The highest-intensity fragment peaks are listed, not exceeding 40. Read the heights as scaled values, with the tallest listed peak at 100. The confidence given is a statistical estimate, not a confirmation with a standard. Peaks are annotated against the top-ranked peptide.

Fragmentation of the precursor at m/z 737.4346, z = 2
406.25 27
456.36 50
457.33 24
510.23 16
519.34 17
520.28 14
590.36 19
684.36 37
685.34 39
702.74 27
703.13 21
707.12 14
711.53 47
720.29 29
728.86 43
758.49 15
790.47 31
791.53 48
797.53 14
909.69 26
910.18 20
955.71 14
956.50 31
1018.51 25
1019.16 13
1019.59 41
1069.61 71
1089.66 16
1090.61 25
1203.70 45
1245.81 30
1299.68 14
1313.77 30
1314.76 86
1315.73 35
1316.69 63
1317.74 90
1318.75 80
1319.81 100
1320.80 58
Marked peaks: y(4) at 456.36, y(6) +VE at 684.36, y(9) +AAE at 955.71, b(1) +(tmtpro)-T at 406.25, b(2) +L at 519.34, b(3) +A at 590.36, b(5) +AE at 790.47, b(7) +VE at 1018.51, b(8) +A at 1089.66, b(10) +IP at 1299.68, parent-H2O 2+ at 728.86
Proposed peptides:
1. (tmtpro)-TLAAEVEAIPR - high
PTMs: a TMTpro tag on the N-terminus
Mass error: +1.6 ppm
Explained intensity: 20%
Backbone bonds with an ion: 7 of 10
Organism: Streptomyces formicae

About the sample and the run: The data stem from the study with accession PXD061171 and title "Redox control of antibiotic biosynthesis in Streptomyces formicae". Sample source (organism): Streptomyces formicae. Sample conditions: material: whole-cell biomass; medium: SFM agar; time: 5 days growth. Peptides were produced with trypsin as the protease. Spectra were recorded on Orbitrap Eclipse using CID fragmentation. The fragment scans are low resolution (about ±0.5 m/z).